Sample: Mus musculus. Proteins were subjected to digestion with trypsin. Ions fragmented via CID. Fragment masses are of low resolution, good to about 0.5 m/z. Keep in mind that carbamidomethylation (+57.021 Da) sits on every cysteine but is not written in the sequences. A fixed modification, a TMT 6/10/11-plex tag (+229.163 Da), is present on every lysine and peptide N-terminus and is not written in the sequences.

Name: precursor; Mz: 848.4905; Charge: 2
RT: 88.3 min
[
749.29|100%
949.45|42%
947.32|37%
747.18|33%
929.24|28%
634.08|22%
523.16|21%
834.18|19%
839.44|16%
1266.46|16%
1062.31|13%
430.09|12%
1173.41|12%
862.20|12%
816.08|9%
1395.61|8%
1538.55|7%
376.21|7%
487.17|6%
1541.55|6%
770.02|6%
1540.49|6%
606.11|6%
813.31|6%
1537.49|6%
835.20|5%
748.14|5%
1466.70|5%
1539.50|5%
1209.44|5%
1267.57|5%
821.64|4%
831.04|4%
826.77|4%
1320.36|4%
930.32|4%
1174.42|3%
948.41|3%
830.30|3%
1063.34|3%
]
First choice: AEGFISLPEFK (confidence 0.99)
PTMs: only the fixed ones | Molecular formula: C75[13C]8H128N14[15N]2O21 | Bonds covered: 9 of 10 | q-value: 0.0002 | From protein: Connector enhancer of kinase suppressor of ras 2 (Cnksr2, Q80YA9) | Position in protein: 614-624 | Protein's organism: Mus musculus | Order not shown by the fragments: P8-E9
Ion assignments:
  376.21 y1
  430.09 b2
  487.17 b3
  523.16 y2
  606.11 a4
  634.08 b4
  747.18 b5
  748.14 b5 iso1
  749.29 y4
  816.08 b6-H2O
  834.18 b6
  835.20 b6 iso1
  839.44 parent-H2O²⁺
  862.20 y5
  929.24 b7-H2O
  930.32 b7-H2O iso1
  947.32 b7
  948.41 b7 iso1
  949.45 y6
  1062.31 y7
  1063.34 y7 iso1
  1173.41 b9
  1174.42 b9 iso1
  1209.44 y8
  1266.46 y9
  1267.57 y9 iso1
  1320.36 b10
  1395.61 y10